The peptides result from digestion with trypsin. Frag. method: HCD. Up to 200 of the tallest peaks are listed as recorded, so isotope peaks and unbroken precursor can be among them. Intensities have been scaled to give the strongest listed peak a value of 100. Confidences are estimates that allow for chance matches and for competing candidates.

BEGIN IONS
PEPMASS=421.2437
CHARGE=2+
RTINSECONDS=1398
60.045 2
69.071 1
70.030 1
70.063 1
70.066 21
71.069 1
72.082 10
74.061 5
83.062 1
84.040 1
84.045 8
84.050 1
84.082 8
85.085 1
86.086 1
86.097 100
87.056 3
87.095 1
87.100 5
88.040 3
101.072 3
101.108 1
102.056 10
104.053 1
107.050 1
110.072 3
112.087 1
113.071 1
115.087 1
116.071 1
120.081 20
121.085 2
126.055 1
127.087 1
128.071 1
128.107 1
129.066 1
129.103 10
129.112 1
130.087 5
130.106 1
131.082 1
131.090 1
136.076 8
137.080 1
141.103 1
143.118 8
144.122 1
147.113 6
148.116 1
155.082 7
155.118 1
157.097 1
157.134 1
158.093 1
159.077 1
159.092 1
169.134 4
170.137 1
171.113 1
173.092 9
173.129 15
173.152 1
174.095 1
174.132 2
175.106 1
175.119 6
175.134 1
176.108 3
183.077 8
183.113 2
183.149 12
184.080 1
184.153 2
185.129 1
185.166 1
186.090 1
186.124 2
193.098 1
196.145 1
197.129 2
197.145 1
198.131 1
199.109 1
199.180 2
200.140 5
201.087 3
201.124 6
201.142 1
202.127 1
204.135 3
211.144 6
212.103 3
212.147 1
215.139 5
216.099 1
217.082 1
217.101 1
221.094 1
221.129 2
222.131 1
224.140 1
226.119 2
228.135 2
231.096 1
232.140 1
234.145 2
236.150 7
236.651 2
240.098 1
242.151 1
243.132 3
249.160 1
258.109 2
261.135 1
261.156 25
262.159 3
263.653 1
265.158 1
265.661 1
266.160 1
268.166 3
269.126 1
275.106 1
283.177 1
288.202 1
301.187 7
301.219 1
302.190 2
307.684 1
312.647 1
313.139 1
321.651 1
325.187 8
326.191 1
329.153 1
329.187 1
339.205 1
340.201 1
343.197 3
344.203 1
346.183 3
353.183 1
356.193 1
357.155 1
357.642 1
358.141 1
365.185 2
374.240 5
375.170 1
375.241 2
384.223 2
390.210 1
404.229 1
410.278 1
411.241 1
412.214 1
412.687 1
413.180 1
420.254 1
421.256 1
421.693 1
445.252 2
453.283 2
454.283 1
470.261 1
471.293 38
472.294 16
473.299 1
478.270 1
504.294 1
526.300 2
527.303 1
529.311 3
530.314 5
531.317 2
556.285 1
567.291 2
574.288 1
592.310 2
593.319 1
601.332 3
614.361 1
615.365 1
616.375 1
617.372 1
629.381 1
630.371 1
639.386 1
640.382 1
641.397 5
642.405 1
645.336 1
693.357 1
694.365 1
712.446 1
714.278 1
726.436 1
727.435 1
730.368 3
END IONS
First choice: EAGLPIGGK
Chance of being right: 99%
Mods: none; Formula: C37H64N10O12; Theoretical neutral mass: 840.4705 Da; Error: +2.8 ppm; Intensity explained: 60%; Bonds covered: 7 of 8; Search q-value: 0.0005; Observed mass: 840.473 Da
Peak identities: {"147.113": "y1", "204.135": "y2", "261.156": "y3", "374.240": "y4", "471.293": "y5", "236.150": "y5^2+", "641.397": "y7", "201.087": "b2", "258.109": "b3", "129.103": "y1-H2O", "130.087": "y1-NH3", "186.124": "y2-H2O", "183.077": "b2-H2O", "240.098": "b3-H2O", "353.183": "b4-H2O", "102.056": "a1", "173.092": "a2", "101.072": "int. AG-CO", "129.066": "int. AG", "143.118": "int. GL-CO", "171.113": "int. GL", "183.149": "int. LP-CO", "211.144": "int. LP", "228.135": "int. IGG", "242.151": "int. AGL", "268.166": "int. GLP", "325.187": "int. PIGG", "339.205": "int. AGLP", "70.066": "imm. P", "84.045": "imm. E-H2O", "84.082": "imm. K-NH3", "86.097": "imm. L/I", "101.108": "imm. K", "71.069": "imm. P isotope", "85.085": "imm. K-NH3 isotope", "87.100": "imm. L/I isotope", "130.106": "y1-H2O isotope", "131.090": "y1-NH3 isotope", "144.122": "int. GL-CO isotope", "148.116": "y1 isotope", "174.095": "a2 isotope", "184.080": "b2-H2O isotope", "184.153": "int. LP-CO isotope", "212.147": "int. LP isotope", "236.651": "y5^2+ isotope", "262.159": "y3 isotope", "326.191": "int. PIGG isotope", "375.241": "y4 isotope", "472.294": "y5 isotope", "473.299": "y5 2nd isotope", "642.405": "y7 isotope"}